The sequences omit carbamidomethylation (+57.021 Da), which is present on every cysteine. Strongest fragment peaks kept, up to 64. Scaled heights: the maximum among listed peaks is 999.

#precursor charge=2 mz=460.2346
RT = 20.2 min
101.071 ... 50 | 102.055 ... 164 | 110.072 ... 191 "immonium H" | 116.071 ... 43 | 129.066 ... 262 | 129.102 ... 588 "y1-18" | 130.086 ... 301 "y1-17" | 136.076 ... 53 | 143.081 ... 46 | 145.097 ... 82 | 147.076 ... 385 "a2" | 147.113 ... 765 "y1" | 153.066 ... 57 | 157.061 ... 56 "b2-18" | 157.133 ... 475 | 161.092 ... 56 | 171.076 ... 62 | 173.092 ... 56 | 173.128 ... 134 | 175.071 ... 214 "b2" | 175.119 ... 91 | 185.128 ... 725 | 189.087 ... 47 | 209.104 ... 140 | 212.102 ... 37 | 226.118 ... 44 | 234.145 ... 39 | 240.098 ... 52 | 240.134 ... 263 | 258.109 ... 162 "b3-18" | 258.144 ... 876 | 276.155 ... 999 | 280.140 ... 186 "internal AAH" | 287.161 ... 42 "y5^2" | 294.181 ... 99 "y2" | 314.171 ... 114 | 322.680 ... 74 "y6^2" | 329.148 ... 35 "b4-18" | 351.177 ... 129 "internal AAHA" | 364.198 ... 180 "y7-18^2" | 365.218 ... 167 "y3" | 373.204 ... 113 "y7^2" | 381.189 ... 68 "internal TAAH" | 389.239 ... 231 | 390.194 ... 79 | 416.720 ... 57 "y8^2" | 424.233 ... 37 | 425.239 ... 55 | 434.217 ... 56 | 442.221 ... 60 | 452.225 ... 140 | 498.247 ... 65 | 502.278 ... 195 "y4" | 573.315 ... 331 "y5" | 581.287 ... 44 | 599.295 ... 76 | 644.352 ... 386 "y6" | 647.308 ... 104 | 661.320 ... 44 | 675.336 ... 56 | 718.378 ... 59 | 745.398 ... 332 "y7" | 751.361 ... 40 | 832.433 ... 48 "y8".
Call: SSTAAHAFK
Probability correct: 0.99
Mods: none | Calculated mass: 918.4559 Da | Error: -1.4 ppm | Backbone bonds with an ion: 8 of 8 | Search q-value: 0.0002 | Protein match: Extracellular calcium-sensing receptor (Casr, Q9QY96) | Observed mass: 918.455 Da | Order taken from the database: none

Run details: Species sampled: Mus musculus. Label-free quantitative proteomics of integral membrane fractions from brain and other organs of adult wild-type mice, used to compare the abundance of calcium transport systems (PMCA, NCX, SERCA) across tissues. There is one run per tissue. Recorded for this sample: genotype: wild type; material: kidney; extract: integral membrane fraction (carbonate-extracted); time: adult. Cleavage enzyme: trypsin.